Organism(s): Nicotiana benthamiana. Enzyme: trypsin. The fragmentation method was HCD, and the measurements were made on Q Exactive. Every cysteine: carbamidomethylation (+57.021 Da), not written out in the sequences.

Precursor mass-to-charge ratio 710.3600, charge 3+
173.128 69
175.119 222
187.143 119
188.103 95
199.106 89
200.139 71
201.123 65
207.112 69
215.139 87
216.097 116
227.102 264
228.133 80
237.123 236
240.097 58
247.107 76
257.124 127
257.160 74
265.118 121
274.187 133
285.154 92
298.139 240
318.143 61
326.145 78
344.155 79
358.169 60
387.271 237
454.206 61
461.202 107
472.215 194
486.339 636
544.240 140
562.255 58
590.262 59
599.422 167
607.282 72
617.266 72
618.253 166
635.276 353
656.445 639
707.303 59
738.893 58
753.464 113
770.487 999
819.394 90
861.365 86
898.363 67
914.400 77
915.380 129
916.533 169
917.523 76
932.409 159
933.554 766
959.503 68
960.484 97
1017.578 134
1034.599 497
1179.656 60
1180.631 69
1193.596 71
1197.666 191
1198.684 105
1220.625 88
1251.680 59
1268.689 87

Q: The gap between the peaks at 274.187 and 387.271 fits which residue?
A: The match is leucine or isoleucine (L/I): gap 113.084, residue mass 113.084.

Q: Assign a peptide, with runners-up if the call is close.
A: NTQQYPEAYTYNGIVIVR - confident, 99%

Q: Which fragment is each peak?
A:
175.119 y(1)
188.103 a(2)
199.106 int(PE-CO)
216.097 b(2)
227.102 int(PE)
237.123 int(YT-CO)
247.107 int(YT-H2O)
257.124 int(QQ)
257.160 y(2)-NH3
265.118 int(YT)
274.187 y(2)
285.154 int(NGI)
298.139 int(PEA)
326.145 b(3)-H2O
344.155 b(3)
358.169 int(TQQ)
387.271 y(3)
454.206 b(4)-H2O
461.202 int(YPEA)
472.215 b(4)
486.339 y(4)
599.422 y(5)
607.282 a(5)
617.266 b(5)-H2O
618.253 b(5)-NH3
635.276 b(5)
656.445 y(6)
738.893 y(13)-H2O(2+)
753.464 y(7)-NH3
770.487 y(7)
861.365 b(7)
914.400 b(8)-H2O
915.380 b(8)-NH3
932.409 b(8)
933.554 y(8)
1017.578 y(9)-NH3
1034.599 y(9)
1179.656 y(10)-H2O
1180.631 y(10)-NH3
1197.666 y(10)
1251.680 y(11)-NH3
1268.689 y(11)

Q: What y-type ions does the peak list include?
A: y1, y2, y3, y4, y5, y6, y7, y8, y9, y10 and y11.